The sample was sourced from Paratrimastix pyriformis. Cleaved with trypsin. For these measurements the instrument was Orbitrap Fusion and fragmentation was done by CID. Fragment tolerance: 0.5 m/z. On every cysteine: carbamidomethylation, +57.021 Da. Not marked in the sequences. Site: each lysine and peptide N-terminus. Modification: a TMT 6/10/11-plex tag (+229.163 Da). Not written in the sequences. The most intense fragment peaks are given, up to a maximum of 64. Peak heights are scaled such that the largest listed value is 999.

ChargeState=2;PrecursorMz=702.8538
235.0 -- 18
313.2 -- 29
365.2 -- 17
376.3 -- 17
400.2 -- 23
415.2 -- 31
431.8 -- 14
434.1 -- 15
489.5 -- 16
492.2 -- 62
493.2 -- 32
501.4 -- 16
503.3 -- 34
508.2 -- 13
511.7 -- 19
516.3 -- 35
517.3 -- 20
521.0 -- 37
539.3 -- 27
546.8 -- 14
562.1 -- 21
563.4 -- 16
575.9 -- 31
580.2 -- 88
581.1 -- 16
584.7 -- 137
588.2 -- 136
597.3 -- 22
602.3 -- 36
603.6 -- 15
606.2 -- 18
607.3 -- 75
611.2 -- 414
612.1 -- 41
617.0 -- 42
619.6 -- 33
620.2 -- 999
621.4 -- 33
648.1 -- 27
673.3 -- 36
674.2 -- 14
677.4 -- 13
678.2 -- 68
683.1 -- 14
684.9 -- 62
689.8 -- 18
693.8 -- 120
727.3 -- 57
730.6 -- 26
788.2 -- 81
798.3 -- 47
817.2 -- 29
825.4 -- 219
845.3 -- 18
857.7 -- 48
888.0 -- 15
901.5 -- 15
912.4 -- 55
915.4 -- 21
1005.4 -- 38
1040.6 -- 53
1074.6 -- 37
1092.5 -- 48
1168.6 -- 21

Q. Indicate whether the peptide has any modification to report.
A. No reportable modification.

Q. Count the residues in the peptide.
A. It has 10 residues.

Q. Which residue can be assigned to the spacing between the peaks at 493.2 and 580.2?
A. Gap: 87.0 | Match: serine (S) | Residue mass: 87.0

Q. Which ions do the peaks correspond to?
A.
m/z 825.4: b5
m/z 693.8: parent-H2O++
m/z 580.2: y5
m/z 607.3: b3
m/z 678.2: b4
m/z 727.3: y6
m/z 912.4: b6
m/z 1040.6: b7
m/z 798.3: y7
m/z 493.2: y4
m/z 1168.6: b8
m/z 365.2: y3
m/z 581.1: y5 M+1

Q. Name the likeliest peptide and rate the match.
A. DYVAFSQQAF
Confidence: 99%

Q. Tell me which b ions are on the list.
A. b3, b4, b5, b6, b7 and b8.